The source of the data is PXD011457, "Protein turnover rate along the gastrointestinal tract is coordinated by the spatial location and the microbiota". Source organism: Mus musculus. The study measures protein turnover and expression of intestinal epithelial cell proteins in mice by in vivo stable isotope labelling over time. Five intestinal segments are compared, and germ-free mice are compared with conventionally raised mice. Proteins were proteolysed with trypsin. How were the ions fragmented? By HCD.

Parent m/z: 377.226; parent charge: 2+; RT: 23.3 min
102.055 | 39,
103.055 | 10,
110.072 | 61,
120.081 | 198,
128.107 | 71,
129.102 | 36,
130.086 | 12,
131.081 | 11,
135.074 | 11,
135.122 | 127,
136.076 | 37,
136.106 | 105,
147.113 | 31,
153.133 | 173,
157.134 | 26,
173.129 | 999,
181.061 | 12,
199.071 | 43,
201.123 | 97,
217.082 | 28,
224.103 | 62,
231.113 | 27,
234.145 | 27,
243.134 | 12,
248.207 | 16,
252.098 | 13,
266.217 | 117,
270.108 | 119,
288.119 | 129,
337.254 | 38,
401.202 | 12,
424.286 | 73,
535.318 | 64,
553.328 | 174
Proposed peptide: SLESALK(+6)
Confidence in the match: 99%
Next best: none found
Modifications: a heavy SILAC label on K7
Molecular formula: C26[13C]6H58N8O12
Theoretical neutral mass: 752.4375 Da
Backbone bonds with an ion: 5 of 6
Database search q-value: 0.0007
Peak assignments:
153.133,y1 +K(+6)
266.217,y2 +L
337.254,y3 +A
424.286,y4 +S
553.328,y5 +E
201.123,b2 +SL
135.122,y1-18
136.106,y1-17
248.207,y2-18
535.318,y5-18
173.129,a2
199.071,internal ES-18
217.082,internal ES
243.134,internal LE
270.108,internal ESA-18
288.119,internal ESA
401.202,internal LESA
102.055,imm E